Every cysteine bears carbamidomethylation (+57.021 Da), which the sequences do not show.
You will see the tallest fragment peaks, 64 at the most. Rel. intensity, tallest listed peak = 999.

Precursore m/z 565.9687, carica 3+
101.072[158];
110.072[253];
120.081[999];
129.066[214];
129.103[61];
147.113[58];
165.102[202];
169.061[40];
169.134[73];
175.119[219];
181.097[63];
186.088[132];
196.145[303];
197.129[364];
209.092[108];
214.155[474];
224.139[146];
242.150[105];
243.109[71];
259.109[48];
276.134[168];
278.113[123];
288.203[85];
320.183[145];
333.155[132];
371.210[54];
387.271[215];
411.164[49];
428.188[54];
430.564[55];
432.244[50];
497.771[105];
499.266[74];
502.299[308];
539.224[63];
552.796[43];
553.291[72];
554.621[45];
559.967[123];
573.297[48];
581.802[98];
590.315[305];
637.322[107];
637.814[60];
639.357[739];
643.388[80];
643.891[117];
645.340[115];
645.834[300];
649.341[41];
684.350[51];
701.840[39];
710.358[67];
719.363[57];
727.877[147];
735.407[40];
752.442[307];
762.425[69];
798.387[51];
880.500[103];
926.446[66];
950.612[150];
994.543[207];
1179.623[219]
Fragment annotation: 175.119 = y1; 288.203 = y2; 387.271 = y3; 502.299 = y4; 639.357 = y5; 320.183 = y5^2; 752.442 = y6; 880.500 = y7; 994.543 = y8; 497.771 = y8^2; 1179.623 = y10; 590.315 = y10^2; 727.877 = y12^2; 242.150 = b2; 432.244 = y7-NH3^2; 552.796 = y9-H2O^2; 553.291 = y9-NH3^2; 581.802 = y10-NH3^2; 645.340 = y11-H2O^2; 645.834 = y11-NH3^2; 719.363 = y12-NH3^2; 224.139 = b2-H2O; 371.210 = b3-H2O; 499.266 = b4-H2O; 684.350 = b6-H2O; 798.387 = b7-H2O; 926.446 = b8-H2O; 101.072 = a1; 214.155 = a2; 559.967 = prec-H2O^3; 186.088 = int. QG; 243.109 = int. QN; 276.134 = int. FQ; 333.155 = int. FQG; 428.188 = int. QGQN; 110.072 = H immonium; 120.081 = F immonium
Top hit: QIFQGQNQIHDVLR 99%
Modifications: none | Elemental formula: C74H118N24O22 | Monoisotopic mass: 1694.8853 Da | Precursor error: -0.6 ppm | Explained intensity: 72% | Cleavages seen: 10 of 13 | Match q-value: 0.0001

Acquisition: The sample was digested using trypsin. MS/MS on Q Exactive, fragmentation by HCD.